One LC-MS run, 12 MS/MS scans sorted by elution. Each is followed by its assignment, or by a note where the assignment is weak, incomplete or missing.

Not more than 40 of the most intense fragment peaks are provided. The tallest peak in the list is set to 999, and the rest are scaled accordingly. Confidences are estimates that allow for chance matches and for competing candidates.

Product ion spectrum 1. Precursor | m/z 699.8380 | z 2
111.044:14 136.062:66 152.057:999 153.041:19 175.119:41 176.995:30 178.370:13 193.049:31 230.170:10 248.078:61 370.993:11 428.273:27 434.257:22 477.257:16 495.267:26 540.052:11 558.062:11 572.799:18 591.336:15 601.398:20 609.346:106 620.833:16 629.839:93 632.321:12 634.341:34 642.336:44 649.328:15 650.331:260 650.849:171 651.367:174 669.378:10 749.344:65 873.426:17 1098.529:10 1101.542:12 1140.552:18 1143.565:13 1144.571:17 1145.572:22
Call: (+304.21)-ETDPGS(+79.97)PRR (prob. 95%)
Elemental formula: C48[13C]7H93N16[15N]2O22P; Theoretical neutral mass: 1397.6625 Da; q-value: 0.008
Peak annotations:
m/z 175.119: y1
m/z 428.273: y3
m/z 749.344: y6
m/z 434.257: b1
m/z 650.331: b3
m/z 651.367: y6-98
m/z 632.321: b3-18
m/z 873.426: b6-98
m/z 650.849: prec-98^2

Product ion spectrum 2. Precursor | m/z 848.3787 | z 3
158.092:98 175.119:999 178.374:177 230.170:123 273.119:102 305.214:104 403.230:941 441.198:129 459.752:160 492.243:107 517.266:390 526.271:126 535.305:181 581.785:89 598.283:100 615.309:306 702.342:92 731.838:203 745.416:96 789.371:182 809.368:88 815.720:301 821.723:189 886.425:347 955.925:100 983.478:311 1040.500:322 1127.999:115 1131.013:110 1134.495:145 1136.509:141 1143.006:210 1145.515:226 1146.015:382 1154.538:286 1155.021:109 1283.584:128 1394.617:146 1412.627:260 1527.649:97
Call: (+304.21)-TEARSS(+79.97)DEENGPPSSPDLDR (prob. 75%) / (+304.21)-TEARS(+79.97)SDEENGPPSSPDLDR (prob. 25%)
Peak annotations, taking the likeliest candidate:
m/z 175.119: y1
m/z 403.230: y3
m/z 615.309: y5
m/z 702.342: y6
m/z 789.371: y7
m/z 886.425: y8
m/z 983.478: y9
m/z 492.243: y9^2
m/z 1040.500: y10
m/z 1154.538: y11
m/z 1283.584: y12
m/z 1412.627: y13
m/z 1527.649: y14
m/z 535.305: b2
m/z 158.092: y1-17
m/z 273.119: y2-17
m/z 598.283: y5-17
m/z 1394.617: y13-18
m/z 745.416: b4-17
m/z 459.752: b6-98^2
m/z 517.266: b7-98^2
m/z 581.785: b8-98^2
m/z 731.838: b11-98^2
m/z 815.720: prec-98^3
m/z 441.198: internal-PDLD
m/z 305.214: cleaved tag

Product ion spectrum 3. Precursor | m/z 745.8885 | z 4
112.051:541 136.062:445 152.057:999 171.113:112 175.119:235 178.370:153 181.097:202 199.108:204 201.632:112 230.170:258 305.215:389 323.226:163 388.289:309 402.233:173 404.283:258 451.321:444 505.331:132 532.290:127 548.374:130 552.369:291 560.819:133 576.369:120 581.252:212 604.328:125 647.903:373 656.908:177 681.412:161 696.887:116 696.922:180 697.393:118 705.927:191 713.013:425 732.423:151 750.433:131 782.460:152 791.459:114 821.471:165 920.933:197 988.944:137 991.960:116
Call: (+304.21)-VTASSAATSK(+304.21)S(+79.97)PSM(+15.99)STTETK(+304.21) (prob. 55%) / (+304.21)-VTASSAATS(+79.97)K(+304.21)SPSM(+15.99)STTETK(+304.21) (prob. 20%) / (+304.21)-VTASSAAT(+79.97)SK(+304.21)SPSM(+15.99)STTETK(+304.21) (prob. 15%)
Peak annotations, taking the likeliest candidate:
m/z 451.321: y1
m/z 552.369: y2
m/z 681.412: y3
m/z 782.460: y4
m/z 404.283: b1
m/z 505.331: b2
m/z 576.369: b3
m/z 750.433: b5
m/z 821.471: b6
m/z 732.423: b5-18
m/z 791.459: b11-98^2
m/z 548.374: a3
m/z 305.215: cleaved tag

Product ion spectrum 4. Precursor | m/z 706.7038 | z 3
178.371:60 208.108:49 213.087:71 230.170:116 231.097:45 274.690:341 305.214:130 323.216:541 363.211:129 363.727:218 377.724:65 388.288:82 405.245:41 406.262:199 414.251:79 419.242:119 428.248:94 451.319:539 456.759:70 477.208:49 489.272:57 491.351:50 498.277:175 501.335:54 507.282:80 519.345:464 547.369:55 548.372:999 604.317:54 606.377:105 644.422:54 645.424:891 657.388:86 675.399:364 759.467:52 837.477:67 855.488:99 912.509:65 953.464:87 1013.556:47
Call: (+304.21)-TLSS(+79.97)PTGTETNPPK(+304.21) (prob. 98%)
Elemental formula: C76[13C]14H151N18[15N]4O33P; Theoretical neutral mass: 2117.0903 Da
Peak annotations:
m/z 451.319: y1
m/z 548.372: y2
m/z 274.690: y2^2
m/z 645.424: y3
m/z 323.216: y3^2
m/z 759.467: y4
m/z 406.262: b1
m/z 519.345: b2
m/z 606.377: b3
m/z 501.335: b2-18
m/z 675.399: b4-98
m/z 953.464: b6-18
m/z 491.351: a2
m/z 213.087: internal-TE-18
m/z 231.097: internal-TE
m/z 305.214: cleaved tag

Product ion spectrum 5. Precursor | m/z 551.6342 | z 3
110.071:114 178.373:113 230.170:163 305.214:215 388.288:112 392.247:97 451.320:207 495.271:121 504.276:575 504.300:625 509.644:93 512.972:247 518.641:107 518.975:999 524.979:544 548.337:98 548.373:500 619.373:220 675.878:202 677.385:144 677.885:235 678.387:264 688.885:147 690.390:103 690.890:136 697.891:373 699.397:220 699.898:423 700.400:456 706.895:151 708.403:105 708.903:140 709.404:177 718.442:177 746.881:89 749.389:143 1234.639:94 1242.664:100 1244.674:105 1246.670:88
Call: (+304.21)-SLNVSSSVNQASR (prob. 90%)
Elemental formula: C61[13C]7H118N20[15N]2O25; Theoretical neutral mass: 1651.8814 Da; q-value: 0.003
Peak annotations:
m/z 392.247: b1
m/z 619.373: b3
m/z 718.442: b4
m/z 305.214: cleaved tag

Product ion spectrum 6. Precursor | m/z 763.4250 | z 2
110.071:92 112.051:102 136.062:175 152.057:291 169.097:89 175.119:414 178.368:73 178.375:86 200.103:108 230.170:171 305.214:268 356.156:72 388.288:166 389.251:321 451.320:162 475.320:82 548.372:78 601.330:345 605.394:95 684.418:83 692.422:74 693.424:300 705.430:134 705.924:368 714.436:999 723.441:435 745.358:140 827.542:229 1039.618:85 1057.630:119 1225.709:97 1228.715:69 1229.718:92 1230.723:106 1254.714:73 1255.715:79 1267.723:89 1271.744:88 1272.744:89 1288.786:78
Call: (+304.21)-GILRT(+79.97)PDTIR (prob. 90%)
Elemental formula: C57[13C]7H114N17[15N]2O21P; Theoretical neutral mass: 1524.8350 Da; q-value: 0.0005
Peak annotations:
m/z 175.119: y1
m/z 389.251: y3
m/z 601.330: y5
m/z 475.320: b2
m/z 827.542: b5-98
m/z 1039.618: b7-98
m/z 714.436: prec-98^2
m/z 305.214: cleaved tag

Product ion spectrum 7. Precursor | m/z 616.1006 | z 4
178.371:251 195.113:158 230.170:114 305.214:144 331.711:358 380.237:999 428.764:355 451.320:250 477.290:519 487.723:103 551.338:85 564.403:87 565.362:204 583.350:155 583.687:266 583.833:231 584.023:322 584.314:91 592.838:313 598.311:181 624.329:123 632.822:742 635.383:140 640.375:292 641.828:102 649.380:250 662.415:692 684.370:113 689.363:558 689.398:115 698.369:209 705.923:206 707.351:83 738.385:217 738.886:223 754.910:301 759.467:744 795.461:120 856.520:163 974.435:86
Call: (+304.21)-ARPTS(+79.97)AGGLSLLPPPPGGK(+304.21) (prob. 65%) / (+304.21)-ARPT(+79.97)SAGGLSLLPPPPGGK(+304.21) (prob. 20%) / (+304.21)-ARPTSAGGLS(+79.97)LLPPPPGGK(+304.21) (prob. 15%)
Peak annotations, taking the likeliest candidate:
m/z 451.320: y1
m/z 565.362: y3
m/z 662.415: y4
m/z 331.711: y4^2
m/z 759.467: y5
m/z 380.237: y5^2
m/z 856.520: y6
m/z 428.764: y6^2
m/z 477.290: y7^2
m/z 598.311: b9^2
m/z 641.828: b10^2
m/z 698.369: b11^2
m/z 754.910: b12^2
m/z 592.838: b10-98^2
m/z 632.822: b10-18^2
m/z 649.380: b11-98^2
m/z 689.363: b11-18^2
m/z 705.923: b12-98^2
m/z 195.113: internal-PP
m/z 305.214: cleaved tag

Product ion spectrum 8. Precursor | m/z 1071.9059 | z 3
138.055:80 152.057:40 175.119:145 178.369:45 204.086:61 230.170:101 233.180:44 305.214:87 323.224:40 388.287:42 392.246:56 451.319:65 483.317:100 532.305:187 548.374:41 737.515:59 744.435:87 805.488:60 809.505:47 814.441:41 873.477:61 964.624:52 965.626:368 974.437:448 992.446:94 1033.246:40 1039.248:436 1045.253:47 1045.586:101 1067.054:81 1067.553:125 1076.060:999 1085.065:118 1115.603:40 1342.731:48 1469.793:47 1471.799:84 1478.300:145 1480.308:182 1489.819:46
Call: (+304.21)-K(+304.21)LDPAQSAS(+79.97)RENLLEEQGSIALR (prob. 55%) / (+304.21)-K(+304.21)LDPAQS(+79.97)ASRENLLEEQGSIALR (prob. 35%)
Peak annotations, taking the likeliest candidate:
m/z 175.119: y1
m/z 744.435: y7
m/z 873.477: y8
m/z 1115.603: y10
m/z 1342.731: y12
m/z 814.441: y14^2
m/z 737.515: b1
m/z 965.626: b3
m/z 483.317: b3^2
m/z 1076.060: y20-98^2
m/z 1039.248: prec-98^3
m/z 305.214: cleaved tag

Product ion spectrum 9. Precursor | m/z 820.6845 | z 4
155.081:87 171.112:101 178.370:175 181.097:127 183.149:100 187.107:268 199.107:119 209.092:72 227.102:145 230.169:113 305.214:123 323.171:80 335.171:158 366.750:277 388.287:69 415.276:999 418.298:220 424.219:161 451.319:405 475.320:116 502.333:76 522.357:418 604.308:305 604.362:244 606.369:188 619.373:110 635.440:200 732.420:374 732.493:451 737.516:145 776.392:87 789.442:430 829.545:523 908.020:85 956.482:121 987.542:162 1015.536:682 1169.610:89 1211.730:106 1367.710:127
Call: (+304.21)-LGEQGPEPGPTPPQT(+79.97)PTPPSTPPLAK(+304.21) (prob. 55%) / (+304.21)-LGEQGPEPGPTPPQTPT(+79.97)PPSTPPLAK(+304.21) (prob. 40%)
Peak annotations, taking the likeliest candidate:
m/z 451.319: y1
m/z 522.357: y2
m/z 635.440: y3
m/z 732.493: y4
m/z 366.750: y4^2
m/z 829.545: y5
m/z 415.276: y5^2
m/z 1211.730: y9
m/z 606.369: y9^2
m/z 418.298: b1
m/z 475.320: b2
m/z 604.362: b3
m/z 732.420: b4
m/z 789.442: b5
m/z 1015.536: b7
m/z 1169.610: b9
m/z 1367.710: b11
m/z 908.020: y15-98^2
m/z 987.542: a7
m/z 155.081: internal-GP
m/z 171.112: internal-PT-28
m/z 181.097: internal-PT-18
m/z 199.107: internal-PT
m/z 209.092: internal-PE-18
m/z 227.102: internal-PE
m/z 323.171: internal-PPQ
m/z 424.219: internal-TPPQ
m/z 305.214: cleaved tag

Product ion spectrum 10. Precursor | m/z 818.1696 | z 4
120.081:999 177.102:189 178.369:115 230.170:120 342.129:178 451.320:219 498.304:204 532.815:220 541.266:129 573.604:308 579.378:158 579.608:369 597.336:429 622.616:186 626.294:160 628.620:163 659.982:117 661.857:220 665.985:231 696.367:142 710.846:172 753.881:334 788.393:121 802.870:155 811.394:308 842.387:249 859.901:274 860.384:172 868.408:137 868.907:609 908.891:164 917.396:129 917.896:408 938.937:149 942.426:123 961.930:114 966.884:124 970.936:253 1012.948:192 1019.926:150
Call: (+304.21)-RDS(+79.97)FLGGGPGPEEPEDLALQLQQK(+304.21) (prob. 60%)
Peak annotations:
m/z 451.320: y1
m/z 579.378: y2
m/z 842.387: b13^2
m/z 1012.948: b16^2
m/z 120.081: imm. F

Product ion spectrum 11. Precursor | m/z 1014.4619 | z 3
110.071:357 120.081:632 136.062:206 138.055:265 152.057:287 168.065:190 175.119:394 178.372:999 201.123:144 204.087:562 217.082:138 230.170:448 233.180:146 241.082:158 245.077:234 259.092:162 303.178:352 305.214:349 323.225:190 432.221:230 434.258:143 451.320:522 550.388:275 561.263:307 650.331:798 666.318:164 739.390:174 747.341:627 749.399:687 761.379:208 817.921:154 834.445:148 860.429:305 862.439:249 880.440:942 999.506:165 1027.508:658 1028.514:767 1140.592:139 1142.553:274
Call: (+304.21)-TEDVMFISDNES(+79.97)FNPALWEEQR (prob. 45%) / (+304.21)-TEDVMFIS(+79.97)DNESFNPALWEEQR (prob. 40%)
Peak annotations, taking the likeliest candidate:
m/z 175.119: y1
m/z 303.178: y2
m/z 432.221: y3
m/z 561.263: y4
m/z 747.341: y5
m/z 860.429: y6
m/z 1028.514: y8
m/z 1142.553: y9
m/z 650.331: b3
m/z 749.399: b4
m/z 880.440: b5
m/z 1027.508: b6
m/z 1140.592: b7
m/z 201.123: internal-IS
m/z 217.082: internal-ED-28
m/z 241.082: internal-EE-18
m/z 245.077: internal-ED
m/z 259.092: internal-EE
m/z 120.081: imm. F
m/z 305.214: cleaved tag

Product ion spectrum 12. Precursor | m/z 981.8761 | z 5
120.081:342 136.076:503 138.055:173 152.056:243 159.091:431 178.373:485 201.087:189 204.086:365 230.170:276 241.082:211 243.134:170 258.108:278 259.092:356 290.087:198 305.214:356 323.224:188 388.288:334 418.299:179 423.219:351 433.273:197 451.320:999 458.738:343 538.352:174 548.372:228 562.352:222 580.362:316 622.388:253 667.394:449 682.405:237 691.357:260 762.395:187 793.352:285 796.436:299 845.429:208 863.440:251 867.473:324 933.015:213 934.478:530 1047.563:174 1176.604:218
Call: (+304.21)-QEEATALEEDS(+79.97)TDWEK(+304.21)ELQQELQEYEVVAESEK(+304.21) (prob. 40%) / (+304.21)-QEEATALEEDSTDWEK(+304.21)ELQQELQEY(+79.97)EVVAESEK(+304.21) (prob. 30%) / (+304.21)-QEEATALEEDST(+79.97)DWEK(+304.21)ELQQELQEYEVVAESEK(+304.21) (prob. 15%)
Peak annotations, taking the likeliest candidate:
m/z 451.320: y1
m/z 580.362: y2
m/z 667.394: y3
m/z 796.436: y4
m/z 867.473: y5
m/z 433.273: b1
m/z 691.357: b3
m/z 762.395: b4
m/z 863.440: b5
m/z 934.478: b6
m/z 1047.563: b7
m/z 1176.604: b8
m/z 562.352: y2-18
m/z 845.429: b5-18
m/z 201.087: internal-EA
m/z 241.082: internal-EE-18
m/z 243.134: internal-LE
m/z 258.108: internal-QE
m/z 259.092: internal-EE
m/z 136.076: imm. Y
m/z 159.091: imm. W
m/z 305.214: cleaved tag

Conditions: The sample comes from Mus musculus. Pancreas ground under liquid nitrogen, lysed with SDC, S-trap tryptic digestion, TMTpro 16-plex labelling, Fe-NTA phosphopeptide enrichment, nanoLC Orbitrap Fusion Lumos with FAIMS, DDA hrMS2. The sample: material: pancreas tissue; extract: phosphopeptide enrichment (Fe-NTA). Proteolysis: trypsin. The fragmentation method was HCD, and the measurements were made on Orbitrap Fusion Lumos.